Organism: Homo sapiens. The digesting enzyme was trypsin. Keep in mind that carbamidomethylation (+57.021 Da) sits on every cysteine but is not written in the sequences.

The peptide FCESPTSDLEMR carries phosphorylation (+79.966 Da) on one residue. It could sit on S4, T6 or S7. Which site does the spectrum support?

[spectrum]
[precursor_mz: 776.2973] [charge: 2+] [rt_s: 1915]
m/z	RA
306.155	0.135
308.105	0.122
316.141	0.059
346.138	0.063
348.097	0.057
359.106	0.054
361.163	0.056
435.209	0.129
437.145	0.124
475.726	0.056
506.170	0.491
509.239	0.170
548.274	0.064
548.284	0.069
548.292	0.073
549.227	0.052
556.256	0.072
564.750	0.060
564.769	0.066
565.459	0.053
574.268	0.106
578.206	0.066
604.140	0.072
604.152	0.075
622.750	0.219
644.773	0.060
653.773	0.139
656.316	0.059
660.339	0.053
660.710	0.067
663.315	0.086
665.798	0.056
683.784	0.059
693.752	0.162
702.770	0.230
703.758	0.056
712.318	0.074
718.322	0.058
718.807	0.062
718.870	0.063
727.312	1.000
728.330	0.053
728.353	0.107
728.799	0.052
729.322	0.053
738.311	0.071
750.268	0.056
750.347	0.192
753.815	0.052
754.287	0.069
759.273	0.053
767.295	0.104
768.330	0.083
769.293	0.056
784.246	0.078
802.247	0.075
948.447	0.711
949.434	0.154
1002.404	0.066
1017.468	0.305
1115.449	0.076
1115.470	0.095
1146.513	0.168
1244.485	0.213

The modification must be on S4, not on T6, to fit b(4) at 604.152 and y(8) at 948.447. The ions y(6) at 750.347, b(6) at 802.247 and y(8) at 948.447 fit S4 and not S7. The modification resides on S4; written in full, FCES[Phospho]PTSDLEMR.

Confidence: 99%
Marked peaks: 306.155: y(2) | 435.209: y(3) | 548.284: y(4) | 663.315: y(5) | 750.347: y(6) | 948.447: y(8) | 1115.449: y(9) | 1244.485: y(10) | 622.750: y(10)²⁺ | 702.770: y(11)²⁺ | 308.105: b(2) | 437.145: b(3) | 604.152: b(4) | 802.247: b(6) | 1017.468: y(9)-H3PO4 | 509.239: y(9)-H3PO4²⁺ | 549.227: y(9)-H2O²⁺ | 1146.513: y(10)-H3PO4 | 653.773: y(11)-H3PO4²⁺ | 693.752: y(11)-H2O²⁺ | 506.170: b(4)-H3PO4 | 784.246: b(6)-H2O | 727.312: precursor-H3PO4²⁺ | 767.295: precursor-H2O²⁺